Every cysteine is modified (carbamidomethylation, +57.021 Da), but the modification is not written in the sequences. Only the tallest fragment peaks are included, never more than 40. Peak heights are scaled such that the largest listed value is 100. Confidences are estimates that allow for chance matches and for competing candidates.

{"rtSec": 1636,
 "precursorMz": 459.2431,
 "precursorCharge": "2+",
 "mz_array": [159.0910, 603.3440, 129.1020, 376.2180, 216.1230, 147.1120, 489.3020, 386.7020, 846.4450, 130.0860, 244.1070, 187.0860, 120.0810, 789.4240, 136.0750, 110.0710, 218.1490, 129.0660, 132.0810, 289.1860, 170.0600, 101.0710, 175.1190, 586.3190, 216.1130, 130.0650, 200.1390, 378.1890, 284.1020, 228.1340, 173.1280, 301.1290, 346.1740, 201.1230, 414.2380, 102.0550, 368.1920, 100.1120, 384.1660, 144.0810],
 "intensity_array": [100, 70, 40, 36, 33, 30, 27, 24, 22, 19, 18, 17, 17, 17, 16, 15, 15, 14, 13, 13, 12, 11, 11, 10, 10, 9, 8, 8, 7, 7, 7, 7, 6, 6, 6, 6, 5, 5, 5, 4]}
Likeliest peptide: AGWNLSAAK [99%]
Modified residues: none
Molecular formula: C41H64N12O12
Theoretical neutral mass: 916.4767 Da
Precursor mass error: -5.5 ppm
Explained intensity: 71%
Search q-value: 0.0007
Precursor neutral mass: 916.472 Da
Marked peaks:
* 147.1120 = y(1) +K
* 218.1490 = y(2) +A
* 289.1860 = y(3) +A
* 376.2180 = y(4) +S
* 489.3020 = y(5) +L
* 603.3440 = y(6) +N
* 789.4240 = y(7) +W
* 846.4450 = y(8) +G
* 129.0660 = b(2) +AG
* 129.1020 = y(1)-H2O
* 130.0860 = y(1)-NH3
* 200.1390 = y(2)-H2O
* 201.1230 = y(2)-NH3
* 586.3190 = y(6)-NH3
* 386.7020 = y(7)-NH3²⁺
* 101.0710 = a(2)
* 216.1130 = int. GW-CO
* 228.1340 = int. NL
* 244.1070 = int. GW
* 301.1290 = int. WN
* 159.0910 = imm(W)

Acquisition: Protein cleavage by trypsin. Recorded on Q Exactive HF-X.